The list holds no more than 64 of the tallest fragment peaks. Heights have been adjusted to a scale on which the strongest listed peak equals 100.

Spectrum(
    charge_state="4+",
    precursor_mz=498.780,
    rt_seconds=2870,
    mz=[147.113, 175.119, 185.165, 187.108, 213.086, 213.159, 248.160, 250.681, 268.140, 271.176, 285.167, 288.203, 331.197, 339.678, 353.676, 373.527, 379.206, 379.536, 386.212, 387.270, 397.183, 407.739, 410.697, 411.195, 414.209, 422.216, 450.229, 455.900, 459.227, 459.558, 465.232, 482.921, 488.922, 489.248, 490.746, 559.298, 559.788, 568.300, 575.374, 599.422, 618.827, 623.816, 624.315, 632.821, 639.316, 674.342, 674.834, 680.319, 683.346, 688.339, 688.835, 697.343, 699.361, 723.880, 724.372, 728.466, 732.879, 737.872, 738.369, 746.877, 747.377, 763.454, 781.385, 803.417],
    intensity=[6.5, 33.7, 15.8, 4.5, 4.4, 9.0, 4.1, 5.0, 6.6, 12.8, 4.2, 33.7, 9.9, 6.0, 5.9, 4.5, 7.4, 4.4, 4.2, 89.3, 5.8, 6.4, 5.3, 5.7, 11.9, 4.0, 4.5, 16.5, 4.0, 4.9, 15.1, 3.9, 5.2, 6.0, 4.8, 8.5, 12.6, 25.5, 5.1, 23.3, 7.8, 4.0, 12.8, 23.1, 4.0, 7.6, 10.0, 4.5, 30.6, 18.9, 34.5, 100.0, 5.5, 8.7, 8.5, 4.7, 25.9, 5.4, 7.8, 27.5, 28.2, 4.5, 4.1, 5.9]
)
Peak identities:
y1+ +R: 175.12
y2+ +L: 288.20
y3+ +V: 387.27
y4++ +L: 250.68
y5+ +V: 599.42
y6+ +E: 728.47
b2+ +QR: 285.17
b3+ +E: 414.21
b5+ +PQ: 639.32
b9++: 568.30
b9+++: 379.21
b10++ +E: 632.82
b10+++: 422.22
b11++ +E: 697.34
b11+++: 465.23
b12++ +V: 746.88
b13++ +L: 803.42
y2-NH3+: 271.18
b2-NH3+: 268.14
b3-NH3+: 397.18
b9-H2O++: 559.30
b9-NH3++: 559.79
b10-H2O++: 623.82
b10-NH3++: 624.32
b11-H2O++: 688.34
b11-NH3++: 688.84
b12-H2O++: 737.87
b12-NH3++: 738.37
a3+: 386.21
VL-CO internal: 185.17
PD internal: 213.09
VL internal: 213.16
b12++ 13C: 747.38
Sequences that fit:
1. QREPQKRPDEEVLVLR	confident, 99%
Mods: none; Calculated mass: 1991.0912 Da; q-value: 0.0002; Neutral mass: 1991.091 Da; Order not shown by the fragments: Q1-R2, P4-Q5, K6-D9

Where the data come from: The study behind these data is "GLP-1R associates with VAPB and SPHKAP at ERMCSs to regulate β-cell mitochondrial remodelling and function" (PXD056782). The sample derives from Rattus norvegicus. Conditions of this sample: material: beta cell line (insulinoma cells); extract: anti-FLAG co-immunoprecipitate, on-bead tryptic digest. Proteolysis was carried out with trypsin. Instrument: Q Exactive, HCD.